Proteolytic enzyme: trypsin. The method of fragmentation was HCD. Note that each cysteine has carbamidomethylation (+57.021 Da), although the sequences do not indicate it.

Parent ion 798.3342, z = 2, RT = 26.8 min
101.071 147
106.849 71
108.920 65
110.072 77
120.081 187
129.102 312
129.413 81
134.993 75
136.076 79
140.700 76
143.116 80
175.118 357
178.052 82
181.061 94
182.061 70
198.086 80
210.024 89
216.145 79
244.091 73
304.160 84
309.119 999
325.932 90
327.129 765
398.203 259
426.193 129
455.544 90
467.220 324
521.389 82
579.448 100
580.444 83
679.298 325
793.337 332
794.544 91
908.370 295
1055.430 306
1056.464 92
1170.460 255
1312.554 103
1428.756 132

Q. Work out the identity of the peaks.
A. 175.118 = y1 +R, 304.160 = y2 +E, 467.220 = y3 +Y, 679.298 = y5 +PD, 793.337 = y6 +N, 908.370 = y7 +D, 1055.430 = y8 +F, 1170.460 = y9 +D, 327.129 = b3 +(-17.03)-QSQ, 426.193 = b4 +V, 181.061 = b2-H2O, 309.119 = b3-H2O, 101.071 = Q immonium, 120.081 = F immonium, 136.076 = Y immonium

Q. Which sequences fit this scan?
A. (-17.03)-QSQVDFDNPDYER
Match confidence: very strong, 99%
Other contenders: none close

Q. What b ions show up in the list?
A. b3 and b4.

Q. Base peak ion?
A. The signal at m/z 309.119 is annotated b3-H2O: the first 3 residues (QSQ), charge 1+ after loss of water.

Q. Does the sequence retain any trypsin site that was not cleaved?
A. None present.